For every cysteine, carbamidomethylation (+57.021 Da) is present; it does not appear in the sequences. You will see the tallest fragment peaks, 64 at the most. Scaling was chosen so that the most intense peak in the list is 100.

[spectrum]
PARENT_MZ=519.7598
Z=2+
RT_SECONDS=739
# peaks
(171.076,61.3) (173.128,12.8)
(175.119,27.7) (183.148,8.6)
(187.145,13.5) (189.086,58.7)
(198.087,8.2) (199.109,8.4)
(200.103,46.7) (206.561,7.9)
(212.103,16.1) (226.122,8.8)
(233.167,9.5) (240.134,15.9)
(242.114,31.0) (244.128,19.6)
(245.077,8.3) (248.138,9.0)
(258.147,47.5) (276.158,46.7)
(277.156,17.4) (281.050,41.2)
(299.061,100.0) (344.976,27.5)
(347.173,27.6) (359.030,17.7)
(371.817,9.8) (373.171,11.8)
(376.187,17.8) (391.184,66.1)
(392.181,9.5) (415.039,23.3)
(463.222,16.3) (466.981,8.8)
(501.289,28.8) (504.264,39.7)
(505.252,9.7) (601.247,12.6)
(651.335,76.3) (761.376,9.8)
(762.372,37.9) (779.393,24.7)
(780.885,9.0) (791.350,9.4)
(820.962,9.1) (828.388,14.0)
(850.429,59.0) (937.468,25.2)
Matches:
* TSAQFIDEK [99%]
Modified residues: none
Molecular formula: C45H71N11O17
Calculated mass: 1037.5029 Da
Bonds covered: 7 of 8
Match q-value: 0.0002
Fragment ions: 276.158: y2 | 391.184: y3 | 504.264: y4 | 651.335: y5 | 779.393: y6 | 850.429: y7 | 937.468: y8 | 189.086: b2 | 258.147: y2-H2O | 373.171: y3-H2O | 244.128: y4-NH3^2+ | 761.376: y6-H2O | 762.372: y6-NH3 | 171.076: b2-H2O | 242.114: b3-H2O | 200.103: int AQ | 245.077: int DE | 347.173: int AQF | 376.187: int FID

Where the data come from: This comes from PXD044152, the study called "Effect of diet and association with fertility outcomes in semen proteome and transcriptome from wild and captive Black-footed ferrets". The sample under study is from Mustela nigripes. Semen pellets lysed in RIPA buffer with protease/phosphatase inhibitors; S-Trap tryptic digestion; C18 nanoLC (60 min) on Orbitrap Exploris 480, data-dependent top-30 HCD acquisition; label-free quantification with MSFragger/IonQuant. Enzyme used for proteolysis: trypsin.